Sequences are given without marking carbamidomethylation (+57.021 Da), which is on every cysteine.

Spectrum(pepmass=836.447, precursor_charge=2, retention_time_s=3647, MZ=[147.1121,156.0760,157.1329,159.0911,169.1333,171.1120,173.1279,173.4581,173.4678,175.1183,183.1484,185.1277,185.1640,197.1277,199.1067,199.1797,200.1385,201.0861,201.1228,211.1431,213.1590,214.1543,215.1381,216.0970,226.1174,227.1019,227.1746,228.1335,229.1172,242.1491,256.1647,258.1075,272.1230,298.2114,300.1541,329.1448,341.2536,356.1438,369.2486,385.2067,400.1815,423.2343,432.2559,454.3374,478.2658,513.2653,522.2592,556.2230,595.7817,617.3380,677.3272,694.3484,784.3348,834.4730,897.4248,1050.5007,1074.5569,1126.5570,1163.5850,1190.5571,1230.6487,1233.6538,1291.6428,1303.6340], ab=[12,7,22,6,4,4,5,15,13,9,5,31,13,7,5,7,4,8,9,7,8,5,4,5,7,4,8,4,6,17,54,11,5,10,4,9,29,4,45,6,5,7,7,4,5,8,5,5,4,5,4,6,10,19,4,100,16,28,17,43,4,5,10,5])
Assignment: LAAIIPEEEAIDLM[Oxidation]K
ID confidence: strong
Close rivals: none found
Molecular formula: C74H126N16O25S
Cleavages seen: 6 of 14
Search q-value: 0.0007
Measured neutral mass: 1670.879 Da
Peak labels:
- 147.11: y1
- 522.26: y4
- 1190.56: y10
- 595.78: y10^2+
- 1303.63: y11
- 185.13: b2
- 256.16: b3
- 369.25: b4
- 1126.56: y10-CH4SO
- 157.13: a2
- 341.25: a4
- 298.21: internal AII
- 300.15: internal AID
- 356.14: internal PEE
- 556.22: internal PEEEA

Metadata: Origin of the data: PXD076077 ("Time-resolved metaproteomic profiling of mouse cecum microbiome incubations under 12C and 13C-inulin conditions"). The digest was prepared with trypsin. Acquired on Orbitrap Fusion with HCD.